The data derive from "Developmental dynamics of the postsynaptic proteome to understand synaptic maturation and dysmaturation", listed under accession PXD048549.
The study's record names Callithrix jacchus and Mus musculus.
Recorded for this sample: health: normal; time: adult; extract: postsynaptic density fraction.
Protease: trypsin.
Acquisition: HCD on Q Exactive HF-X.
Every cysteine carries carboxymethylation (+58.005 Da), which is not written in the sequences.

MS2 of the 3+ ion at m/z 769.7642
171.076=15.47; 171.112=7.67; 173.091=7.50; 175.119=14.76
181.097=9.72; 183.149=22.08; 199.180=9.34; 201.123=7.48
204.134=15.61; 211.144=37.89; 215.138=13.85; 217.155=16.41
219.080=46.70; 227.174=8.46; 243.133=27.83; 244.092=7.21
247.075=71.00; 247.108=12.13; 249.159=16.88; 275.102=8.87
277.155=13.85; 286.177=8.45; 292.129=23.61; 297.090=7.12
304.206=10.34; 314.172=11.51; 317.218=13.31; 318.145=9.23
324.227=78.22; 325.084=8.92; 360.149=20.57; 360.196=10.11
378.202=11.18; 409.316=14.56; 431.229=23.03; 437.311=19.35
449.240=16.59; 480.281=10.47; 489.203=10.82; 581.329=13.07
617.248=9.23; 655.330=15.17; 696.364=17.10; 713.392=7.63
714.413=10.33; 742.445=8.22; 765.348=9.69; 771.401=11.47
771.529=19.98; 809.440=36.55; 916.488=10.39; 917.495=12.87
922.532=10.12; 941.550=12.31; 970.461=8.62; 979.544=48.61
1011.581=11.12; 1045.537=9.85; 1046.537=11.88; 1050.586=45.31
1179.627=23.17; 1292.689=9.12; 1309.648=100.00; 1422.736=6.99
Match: LYTAIPILIPEITVGAHQSDR
Estimated confidence: probable, 90%
PTMs: none
Molecular formula: C105H171N27O31
Calculated mass: 2306.2634 Da
Error: +3.2 ppm
Intensity explained: 31%
Protein: NADH dehydrogenase [ubiquinone] 1 alpha subcomplex subunit 10, mitochondrial (NDUFA10, A0A8I4A474)
Protein positions: 306-326
Neutral mass: 2306.271 Da
Cleavage: one end was not made by the enzyme
Order taken from the database: L1-Y2, I5-L8, P10-I12, T13-D20
Peak annotations:
171.076=15.47 [n/a]; 171.112=7.67 [n/a]; 173.091=7.50 [n/a]; 175.119=14.76 [y1]
181.097=9.72 [n/a]; 183.149=22.08 [n/a]; 199.180=9.34 [n/a]; 201.123=7.48 [n/a]
204.134=15.61 [n/a]; 211.144=37.89 [n/a]; 215.138=13.85 [n/a]; 217.155=16.41 [n/a]
219.080=46.70 [n/a]; 227.174=8.46 [n/a]; 243.133=27.83 [n/a]; 244.092=7.21 [n/a]
247.075=71.00 [n/a]; 247.108=12.13 [n/a]; 249.159=16.88 [a2]; 275.102=8.87 [n/a]
277.155=13.85 [b2]; 286.177=8.45 [int. TAI]; 292.129=23.61 [n/a]; 297.090=7.12 [n/a]
304.206=10.34 [n/a]; 314.172=11.51 [n/a]; 317.218=13.31 [n/a]; 318.145=9.23 [n/a]
324.227=78.22 [int. IPI]; 325.084=8.92 [n/a]; 360.149=20.57 [y3-NH3]; 360.196=10.11 [b3-H2O]
378.202=11.18 [b3]; 409.316=14.56 [n/a]; 431.229=23.03 [b4-H2O]; 437.311=19.35 [int. IPIL]
449.240=16.59 [b4]; 480.281=10.47 [n/a]; 489.203=10.82 [n/a]; 581.329=13.07 [n/a]
617.248=9.23 [n/a]; 655.330=15.17 [y12 2+]; 696.364=17.10 [n/a]; 713.392=7.63 [n/a]
714.413=10.33 [n/a]; 742.445=8.22 [n/a]; 765.348=9.69 [n/a]; 771.401=11.47 [n/a]
771.529=19.98 [n/a]; 809.440=36.55 [n/a]; 916.488=10.39 [n/a]; 917.495=12.87 [n/a]
922.532=10.12 [n/a]; 941.550=12.31 [n/a]; 970.461=8.62 [y9]; 979.544=48.61 [n/a]
1011.581=11.12 [n/a]; 1045.537=9.85 [n/a]; 1046.537=11.88 [n/a]; 1050.586=45.31 [n/a]
1179.627=23.17 [n/a]; 1292.689=9.12 [n/a]; 1309.648=100.00 [y12]; 1422.736=6.99 [y13]